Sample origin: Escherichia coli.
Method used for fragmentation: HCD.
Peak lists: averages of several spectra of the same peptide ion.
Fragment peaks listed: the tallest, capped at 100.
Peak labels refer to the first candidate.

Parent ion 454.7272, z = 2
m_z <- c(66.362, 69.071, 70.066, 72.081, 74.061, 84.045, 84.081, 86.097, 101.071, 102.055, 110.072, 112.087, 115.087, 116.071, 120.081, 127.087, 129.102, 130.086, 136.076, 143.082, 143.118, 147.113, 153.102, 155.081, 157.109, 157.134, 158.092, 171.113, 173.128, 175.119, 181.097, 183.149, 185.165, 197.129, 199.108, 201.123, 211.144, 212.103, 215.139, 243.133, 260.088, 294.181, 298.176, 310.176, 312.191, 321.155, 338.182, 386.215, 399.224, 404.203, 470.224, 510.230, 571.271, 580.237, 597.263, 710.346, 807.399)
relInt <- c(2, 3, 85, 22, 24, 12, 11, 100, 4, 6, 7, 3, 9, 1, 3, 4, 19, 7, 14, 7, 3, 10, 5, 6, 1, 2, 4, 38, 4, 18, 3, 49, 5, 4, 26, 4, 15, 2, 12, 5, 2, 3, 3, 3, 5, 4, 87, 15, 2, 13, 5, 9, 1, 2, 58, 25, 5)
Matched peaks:
* 175.119 = y1
* 338.182 = y2
* 510.230 = y4
* 597.263 = y5
* 710.346 = y6
* 807.399 = y7
* 404.203 = y7²⁺
* 199.108 = b2
* 312.191 = b3
* 399.224 = b4
* 571.271 = b6
* 157.109 = y1-H2O
* 158.092 = y1-NH3
* 321.155 = y2-NH3
* 580.237 = y5-NH3
* 181.097 = b2-H2O
* 294.181 = b3-H2O
* 74.061 = a1
* 171.113 = a2
* 173.128 = internal IS-CO
* 183.149 = internal PI-CO
* 201.123 = internal IS
* 211.144 = internal PI
* 260.088 = internal SGD
* 298.176 = internal PIS
* 470.224 = internal PISGD
* 70.066 = imm. P
* 86.097 = imm. L/I
* 112.087 = imm. R-NH3
* 136.076 = imm. Y
Top candidate: TPISGDYR
Conf.: high
Molecular formula: C39H61N11O14
Monoisotopic mass: 907.4399 Da
Intensity explained: 76%
Protein: Glutathione hydrolase proenzyme (ggt, P18956)
Order not fixed by the main ion series: G5-D6